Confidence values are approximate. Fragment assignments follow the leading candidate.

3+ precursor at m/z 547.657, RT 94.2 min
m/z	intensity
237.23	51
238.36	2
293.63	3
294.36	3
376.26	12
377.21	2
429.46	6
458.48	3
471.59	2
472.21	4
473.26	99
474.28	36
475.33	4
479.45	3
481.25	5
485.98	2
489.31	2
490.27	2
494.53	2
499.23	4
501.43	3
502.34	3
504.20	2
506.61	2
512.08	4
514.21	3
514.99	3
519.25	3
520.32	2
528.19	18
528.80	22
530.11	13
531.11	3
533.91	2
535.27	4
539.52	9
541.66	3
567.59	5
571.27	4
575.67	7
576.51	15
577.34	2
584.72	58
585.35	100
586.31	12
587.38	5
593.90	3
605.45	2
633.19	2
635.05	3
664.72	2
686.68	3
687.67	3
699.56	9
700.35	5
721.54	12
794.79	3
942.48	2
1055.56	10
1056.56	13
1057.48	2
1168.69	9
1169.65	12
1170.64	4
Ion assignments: 237.23 [y(2)++] | 376.26 [y(1)] | 377.21 [y(1) iso1] | 473.26 [y(2)] | 474.28 [y(2) iso1] | 528.19 [b(9)++] | 584.72 [b(10)++] | 605.45 [b(5)] | 699.56 [y(4) or y(10)++] | 942.48 [b(8)] | 1055.56 [b(9)] | 1168.69 [b(10)]
Interpretation: NEFTITHVLIPK[+229.1629] - 99%
Elemental formula: C74[13C]4H126N17[15N]O20
Calculated monoisotopic mass: 1639.9500 Da
Backbone bonds with an ion: 5 of 11
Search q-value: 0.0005
Source protein: STAM-binding protein (STAMBP, O95630)
Protein positions: 292-303
Organism: Homo sapiens
Observed mass: 1639.949 Da
Stretches of unproven order: N1-I5, T6-V8

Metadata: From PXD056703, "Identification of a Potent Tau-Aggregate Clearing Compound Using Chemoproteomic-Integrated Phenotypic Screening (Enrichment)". The sample analysed here came from Homo sapiens. Sample conditions: strain: SH-SY5Y; material: cell lysate; extract: streptavidin enrichment of probe-labelled proteins. Digest: trypsin. How were the spectra acquired? On Orbitrap Fusion Lumos, using CID. Fragment m/z values are accurate only to about 0.5.